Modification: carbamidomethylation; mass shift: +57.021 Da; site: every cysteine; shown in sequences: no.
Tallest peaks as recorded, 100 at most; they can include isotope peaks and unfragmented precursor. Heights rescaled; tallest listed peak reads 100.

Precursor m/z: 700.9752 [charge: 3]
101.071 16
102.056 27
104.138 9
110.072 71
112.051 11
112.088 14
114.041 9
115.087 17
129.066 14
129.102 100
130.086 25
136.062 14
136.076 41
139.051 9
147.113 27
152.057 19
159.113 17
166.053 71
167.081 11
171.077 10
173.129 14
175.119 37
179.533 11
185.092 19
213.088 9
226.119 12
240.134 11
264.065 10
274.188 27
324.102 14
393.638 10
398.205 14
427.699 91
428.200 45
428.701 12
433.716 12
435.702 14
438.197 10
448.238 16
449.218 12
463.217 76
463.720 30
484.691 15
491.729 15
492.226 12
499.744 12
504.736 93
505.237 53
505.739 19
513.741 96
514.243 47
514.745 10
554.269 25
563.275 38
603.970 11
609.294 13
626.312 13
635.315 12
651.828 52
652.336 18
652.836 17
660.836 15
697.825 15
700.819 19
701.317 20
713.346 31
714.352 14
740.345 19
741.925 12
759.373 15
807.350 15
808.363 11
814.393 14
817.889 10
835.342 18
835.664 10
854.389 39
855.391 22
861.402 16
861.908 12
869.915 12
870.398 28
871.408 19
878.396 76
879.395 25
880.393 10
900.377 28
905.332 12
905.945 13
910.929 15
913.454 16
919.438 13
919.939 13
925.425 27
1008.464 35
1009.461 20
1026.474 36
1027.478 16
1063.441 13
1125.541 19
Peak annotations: no ion series assigned
Top candidate: unidentified
Neutral mass: 2099.904 Da

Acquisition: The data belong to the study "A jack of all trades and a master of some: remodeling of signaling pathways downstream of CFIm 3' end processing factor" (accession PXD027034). The specimen is from Homo sapiens. The study examines the signalling pathways downstream of the mammalian 3' end processing factor CFIm. Human cell lines with siRNA knockdown or stable overexpression of CFIm25 (NUDT21) or CFIm68 (CPSF6) were profiled by multi-omics, including TMT-labelled proteome and phosphoproteome analysis. These runs are phosphopeptide-enriched TMT pools that each combine several conditions. Conditions of this sample: material: cultured cells (cell line). Mass spectrometer: Q Exactive HF.